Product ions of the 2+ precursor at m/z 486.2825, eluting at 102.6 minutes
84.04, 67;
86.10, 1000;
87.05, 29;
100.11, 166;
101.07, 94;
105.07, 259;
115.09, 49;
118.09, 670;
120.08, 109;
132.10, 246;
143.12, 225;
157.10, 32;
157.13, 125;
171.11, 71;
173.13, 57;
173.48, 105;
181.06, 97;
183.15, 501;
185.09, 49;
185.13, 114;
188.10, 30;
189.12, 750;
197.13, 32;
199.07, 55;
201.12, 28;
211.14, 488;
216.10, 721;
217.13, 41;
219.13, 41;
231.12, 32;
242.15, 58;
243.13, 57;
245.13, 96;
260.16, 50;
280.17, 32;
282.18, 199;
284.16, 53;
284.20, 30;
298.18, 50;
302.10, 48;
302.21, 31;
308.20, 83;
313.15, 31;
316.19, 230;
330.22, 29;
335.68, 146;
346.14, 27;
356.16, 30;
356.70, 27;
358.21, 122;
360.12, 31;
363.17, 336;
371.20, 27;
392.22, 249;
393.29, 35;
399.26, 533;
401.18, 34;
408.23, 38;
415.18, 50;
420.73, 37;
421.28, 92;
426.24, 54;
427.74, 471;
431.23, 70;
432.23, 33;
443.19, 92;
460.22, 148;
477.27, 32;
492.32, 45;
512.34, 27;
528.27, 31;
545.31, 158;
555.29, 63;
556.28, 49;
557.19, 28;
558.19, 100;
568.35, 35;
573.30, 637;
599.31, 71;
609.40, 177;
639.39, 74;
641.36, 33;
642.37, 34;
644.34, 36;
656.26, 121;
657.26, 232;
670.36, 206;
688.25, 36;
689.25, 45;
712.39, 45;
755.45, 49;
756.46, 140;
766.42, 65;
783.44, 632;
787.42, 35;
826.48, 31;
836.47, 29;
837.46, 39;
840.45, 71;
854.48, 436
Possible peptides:
1. SQFPLPLAV [near certain, 99%]
Bond coverage: 7 of 8; Precursor neutral mass: 970.550 Da; Order not fixed by the main ion series: S1-Q2
Marked peaks: y1 = 118.09 | y2 = 189.12 | y3 = 302.21 | y4 = 399.26 | y5 = 512.34 | y6 = 609.40 | y7 = 756.46 | b2 = 216.10 | b3 = 363.17 | b4 = 460.22 | b5 = 573.30 | b6 = 670.36 | b7 = 783.44 | b8 = 854.48 | y2-H2O = 171.11 | y3-H2O = 284.20 | b2-NH3 = 199.07 | b3-NH3 = 346.14 | b4-NH3 = 443.19 | b5-H2O = 555.29 | b5-NH3 = 556.28 | b7-NH3 = 766.42 | b8-H2O = 836.47 | b8-NH3 = 837.46 | a2 = 188.10 | a4 = 432.23 | a5 = 545.31 | a6 = 642.37 | a7 = 755.45 | a8 = 826.48 | precursor-H2O²⁺ = 477.27 | internal LA-CO = 157.13 | internal PL-CO = 183.15 | internal LA = 185.13 | internal PL = 211.14 | internal FP-CO = 217.13 | internal FP = 245.13 | internal PLA = 282.18 | internal PLP = 308.20 | internal FPL = 358.21 | internal PLPL = 421.28 | internal PLPLA = 492.32 | immonium Q-NH3 = 84.04 | immonium L/I = 86.10 | immonium Q = 101.07 | immonium F = 120.08

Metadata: Species: Homo sapiens. Recorded for this sample: run type: fraction series; strain: SK-N-MC expressing HLA-A*02:01; material: cells; health: Ewing sarcoma; treatment: interferon gamma; dose: 100 IU/mL; time: 24 h; extract: HLA class I peptides (bb7.2 immunoprecipitation); fraction: 2. The samples were not digested with a protease. Precursors were fragmented using HCD; instrument: Orbitrap Fusion.